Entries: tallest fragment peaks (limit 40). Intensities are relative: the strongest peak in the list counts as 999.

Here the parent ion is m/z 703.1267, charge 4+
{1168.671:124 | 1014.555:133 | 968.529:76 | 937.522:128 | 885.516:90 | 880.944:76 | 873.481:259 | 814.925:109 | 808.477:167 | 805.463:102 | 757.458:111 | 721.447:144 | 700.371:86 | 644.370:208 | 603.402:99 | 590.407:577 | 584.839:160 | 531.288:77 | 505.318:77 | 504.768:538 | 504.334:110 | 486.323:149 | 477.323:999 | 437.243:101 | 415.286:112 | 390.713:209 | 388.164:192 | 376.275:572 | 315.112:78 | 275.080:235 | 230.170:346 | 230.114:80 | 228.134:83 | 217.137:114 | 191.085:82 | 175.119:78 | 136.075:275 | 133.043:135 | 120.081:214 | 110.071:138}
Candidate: C[Carbamidomethyl]NLAGK[TMT6plex]PVVC[Carbamidomethyl]ATQMLESMITK[TMT6plex]
Confidence in the match: 99%
Mods: carbamidomethylation on C1, a TMT 6/10/11-plex tag on K6, carbamidomethylation on C10 and a TMT 6/10/11-plex tag on K21
Molecular formula: C114[13C]8H211N29[15N]2O35S4
Explained intensity: 62%
Organism: Mus musculus
Neutral mass: 2808.478 Da
Order taken from the database: C1-N2, A4-K6, P7-V9, C10-A11, T12-Q13, M14-L15
Peak labels:
ion	m/z
y2	477.323
y3	590.407
y1	376.275
tag ion	230.170
b6	873.481
b2	275.080
b3	388.164
y5	808.477
b9 2+	584.839
int(AGK[TMT6plex])	486.323
y4	721.447
a1	133.043
y6	937.522
b9	1168.671
int(GK[TMT6plex])	415.286
b13 2+	814.925
b6 2+	437.243
b11 2+	700.371
int(NL)	228.134
int(TQ)	230.114

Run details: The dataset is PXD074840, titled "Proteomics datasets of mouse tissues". Source species: Mus musculus. Tissue lysis in RIPA, acetone precipitation, trypsin digestion, TMT11plex labelling, ZIC-HILIC glycopeptide enrichment; Vanquish Neo nanoLC, Orbitrap Exploris 240, DDA stepped HCD. Sample details: strain: C57BL/6N; sex: male and female mixed in TMT set. The sample was digested using trypsin. Tandem mass spectra were obtained on Orbitrap Exploris 240 by means of HCD fragmentation.